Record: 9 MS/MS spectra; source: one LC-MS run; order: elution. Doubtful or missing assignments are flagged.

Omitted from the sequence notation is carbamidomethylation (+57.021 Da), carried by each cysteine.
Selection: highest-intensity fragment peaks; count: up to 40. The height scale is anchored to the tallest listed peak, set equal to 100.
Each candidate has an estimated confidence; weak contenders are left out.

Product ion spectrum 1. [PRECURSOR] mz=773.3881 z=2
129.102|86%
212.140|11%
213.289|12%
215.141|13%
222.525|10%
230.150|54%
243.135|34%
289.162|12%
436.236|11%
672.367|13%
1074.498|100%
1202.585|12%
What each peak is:
- int(TK-H2O), 212.140
- a2, 215.141
- int(TK), 230.150
- b2, 243.135
- y3, 289.162
- y4, 436.236
- y6, 672.367
- y10, 1074.498
- y11, 1202.585
Match: ELTKGETDVHFGGR (0.90)
Chemical formula: C66H104N20O23 | Residues whose order the peaks leave open: E1-L2, G5-D8, V9-H10, G12-R14

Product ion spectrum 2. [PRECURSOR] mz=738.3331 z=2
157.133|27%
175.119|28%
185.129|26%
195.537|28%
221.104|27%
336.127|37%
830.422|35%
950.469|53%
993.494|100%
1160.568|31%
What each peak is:
- y1, 175.119
- a2, 221.104
- b3, 336.127
- y9, 993.494
Match: [-17.0265]-QHSM[+15.9949]PDASTIYAR (0.90)
Chemical formula: C62H94N18O22S | Residues whose order the peaks leave open: Q1-S3, P5-A12

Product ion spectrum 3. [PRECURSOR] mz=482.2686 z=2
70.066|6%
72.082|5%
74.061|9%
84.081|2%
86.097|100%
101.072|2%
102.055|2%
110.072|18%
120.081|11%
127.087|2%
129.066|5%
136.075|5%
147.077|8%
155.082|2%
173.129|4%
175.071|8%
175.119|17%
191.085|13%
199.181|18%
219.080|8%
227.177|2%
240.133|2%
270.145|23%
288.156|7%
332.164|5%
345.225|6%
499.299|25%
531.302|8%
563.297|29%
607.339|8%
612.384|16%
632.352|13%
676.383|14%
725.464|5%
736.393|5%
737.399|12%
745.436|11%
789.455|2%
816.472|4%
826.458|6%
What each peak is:
- immonium L/I, 86.097
- a2, 147.077
- b2, 175.071
- y1, 175.119
- int(LL-CO), 199.181
- int(LL), 227.177
- b3-H2O, 270.145
- b3, 288.156
- y5-CH4SO, 499.299
- y5, 563.297
- y6-CH4SO, 612.384
- y6, 676.383
- y7-CH4SO, 725.464
Match: SSLLGM[+15.9949]LAR (0.99)
Chemical formula: C40H74N12O13S | Residues whose order the peaks leave open: G5-A8
Probably mixed in: M[+15.9949]ALTWGIR (2+, m/z 482.26): b2 219.080, b3 332.164, y3 345.225, y4 531.302, y5 632.352, y6 745.436, y7 816.472

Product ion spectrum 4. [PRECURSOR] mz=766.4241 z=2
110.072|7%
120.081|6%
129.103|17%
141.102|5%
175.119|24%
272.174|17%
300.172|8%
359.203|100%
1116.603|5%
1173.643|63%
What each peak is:
- y1, 175.119
- a2, 272.174
- b2, 300.172
- y3, 359.203
- b10, 1173.643
Match: IWVAGYIVRDPSR (0.90)
Chemical formula: C71H110N20O18 | Residues whose order the peaks leave open: I1-W2, V3-D10, P11-S12

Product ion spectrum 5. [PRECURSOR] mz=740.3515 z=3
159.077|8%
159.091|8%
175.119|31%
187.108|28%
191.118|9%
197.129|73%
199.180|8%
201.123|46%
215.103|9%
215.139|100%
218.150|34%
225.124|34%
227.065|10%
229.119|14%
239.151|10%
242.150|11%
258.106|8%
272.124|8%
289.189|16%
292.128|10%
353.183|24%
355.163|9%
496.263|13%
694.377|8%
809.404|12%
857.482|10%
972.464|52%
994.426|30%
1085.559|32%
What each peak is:
- y2-NH3, 201.123
- a2, 215.139
- y2, 218.150
- b2-H2O, 225.124
- int(LQ), 242.150
- y3, 289.189
- int(YQ), 292.128
- b3-H2O, 353.183
- y6, 694.377
- y7, 809.404
- y8, 972.464
- y9, 1085.559
Match: ELQDDGGYQKIYDEYLAAK (0.90)
Chemical formula: C99H147N23O35 | Residues whose order the peaks leave open: E1-K10, E14-L16, A18-K19

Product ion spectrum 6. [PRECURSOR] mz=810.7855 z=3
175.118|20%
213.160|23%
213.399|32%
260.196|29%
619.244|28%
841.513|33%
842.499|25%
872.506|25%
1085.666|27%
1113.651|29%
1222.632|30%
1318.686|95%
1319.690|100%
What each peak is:
- y2, 260.196
- b8, 841.513
- y8, 872.506
- y12, 1318.686
- y12 iso1, 1319.690
Match: RKAPGFALLGTPGYEGDVVLELK (0.60)

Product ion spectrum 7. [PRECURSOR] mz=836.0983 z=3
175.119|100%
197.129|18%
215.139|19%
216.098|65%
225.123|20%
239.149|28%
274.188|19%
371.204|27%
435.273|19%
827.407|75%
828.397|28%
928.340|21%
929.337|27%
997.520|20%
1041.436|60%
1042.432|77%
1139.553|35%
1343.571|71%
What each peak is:
- y1, 175.119
- int(LT-H2O), 197.129
- int(LT), 215.139
- b2-NH3, 239.149
- b3, 371.204
- y3, 435.273
- b9, 827.407
- b11, 997.520
- y8, 1139.553
Match: VRDAAAGADVALTRPEWYELFR (0.90)
Chemical formula: C113H172N32O33 | Residues whose order the peaks leave open: V1-D3, A4-D9, V10-A11, L12-R14, P15-E19, L20-F21

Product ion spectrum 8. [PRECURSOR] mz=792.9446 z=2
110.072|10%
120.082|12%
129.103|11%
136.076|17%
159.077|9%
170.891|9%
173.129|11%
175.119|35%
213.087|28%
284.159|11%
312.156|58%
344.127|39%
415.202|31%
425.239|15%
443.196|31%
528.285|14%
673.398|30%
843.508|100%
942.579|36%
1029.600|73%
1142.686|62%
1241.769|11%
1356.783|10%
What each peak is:
- int(GT), 159.077
- y1, 175.119
- int(PD), 213.087
- int(PDV), 312.156
- b3, 344.127
- a4, 415.202
- int(PDVL), 425.239
- b4, 443.196
- y7, 673.398
- y9, 843.508
- y10, 942.579
- y11, 1029.600
- y12, 1142.686
- y13, 1241.769
- y14, 1356.783
Match: MPDVLSVGLGGGTIIR (0.99)
Chemical formula: C69H121N19O21S | Residues whose order the peaks leave open: M1-P2, G8-L9, G10-I15

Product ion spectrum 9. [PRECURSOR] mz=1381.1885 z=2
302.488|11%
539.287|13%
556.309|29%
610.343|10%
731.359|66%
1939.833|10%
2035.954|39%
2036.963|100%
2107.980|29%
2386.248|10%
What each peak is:
- b6-NH3, 539.287
- b6, 556.309
- y6, 731.359
- y18, 2035.954
Match: GITANVVAPGFIETDMTAELPEETQK (0.60)

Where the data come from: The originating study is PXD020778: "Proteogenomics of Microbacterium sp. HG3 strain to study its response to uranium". Sample organism: Microbacterium sp. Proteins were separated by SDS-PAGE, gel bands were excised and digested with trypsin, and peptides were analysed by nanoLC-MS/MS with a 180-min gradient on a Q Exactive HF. Conditions of this sample: strain: HG3. Cleaved with trypsin. Spectra were acquired on Q Exactive HF.